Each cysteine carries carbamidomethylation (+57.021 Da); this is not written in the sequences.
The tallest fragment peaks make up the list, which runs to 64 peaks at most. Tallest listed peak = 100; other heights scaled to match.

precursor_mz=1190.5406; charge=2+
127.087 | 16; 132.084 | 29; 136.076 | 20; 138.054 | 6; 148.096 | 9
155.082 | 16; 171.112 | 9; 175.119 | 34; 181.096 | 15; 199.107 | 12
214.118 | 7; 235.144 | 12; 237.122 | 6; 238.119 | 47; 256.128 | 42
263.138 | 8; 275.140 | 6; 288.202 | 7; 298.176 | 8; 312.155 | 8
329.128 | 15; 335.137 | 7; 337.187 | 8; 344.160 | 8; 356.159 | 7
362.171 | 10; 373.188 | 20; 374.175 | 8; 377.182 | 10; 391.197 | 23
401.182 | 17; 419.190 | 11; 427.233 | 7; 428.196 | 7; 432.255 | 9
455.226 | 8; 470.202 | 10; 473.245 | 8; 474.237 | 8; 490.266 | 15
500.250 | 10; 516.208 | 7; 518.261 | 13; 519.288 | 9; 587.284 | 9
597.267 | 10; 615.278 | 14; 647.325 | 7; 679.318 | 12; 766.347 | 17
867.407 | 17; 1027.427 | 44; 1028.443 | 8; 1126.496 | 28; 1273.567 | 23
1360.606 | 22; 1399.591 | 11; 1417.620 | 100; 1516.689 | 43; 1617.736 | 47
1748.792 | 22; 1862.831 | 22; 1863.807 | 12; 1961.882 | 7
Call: GPTYVNMTVGSFVCTSCSGSLR
Assignment confidence: 0.99
Formula: C99H158N28O34S3 | Theoretical neutral mass: 2379.0657 Da | Mass error: +0.4 ppm | Share of listed intensity explained: 77% | Cleavages seen: 19 of 21 | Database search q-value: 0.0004 | Protein: Arf-GAP domain and FG repeat-containing protein 1 (Agfg1, Q8K2K6) | Residues: 36-57 | Protein's organism: Mus musculus | Precursor neutral mass: 2379.067 Da
What each peak is: a2 (127.087), imm Y (136.076), b2 (155.082), internal PT-CO (171.112), y1 (175.119), internal PT-H2O (181.096), internal PT (199.107), internal VN (214.118), internal YV-CO (235.144), b3-H2O (238.119), b3 (256.128), internal YV (263.138), y2 (288.202), internal PTY-H2O (344.160), internal PTY (362.171), internal YVN (377.182), a4 (391.197), b4-H2O (401.182), b4 (419.190), y4 (432.255), a5 (490.266), b5-H2O (500.250), b5 (518.261), y5 (519.288), b6-NH3 (615.278), y6 (679.318), y7 (766.347), y8 (867.407), y9 (1027.427), y10 (1126.496), y11 (1273.567), y12 (1360.606), y13-H2O (1399.591), y13 (1417.620), y14 (1516.689), y15 (1617.736), y16 (1748.792), y17 (1862.831), y18 (1961.882)

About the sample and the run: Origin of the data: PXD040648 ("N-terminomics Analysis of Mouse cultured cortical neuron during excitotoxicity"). The sample originates from Mus musculus. The sample: strain: C57BL/6; material: primary cortical neurons (embryonic, 7 days in vitro); medium: neurobasal medium with B27; extract: N-terminal peptide enrichment (TAILS); fraction: fraction 1. Cleavage enzyme: trypsin. Recorded with HCD fragmentation (instrument: LTQ Orbitrap).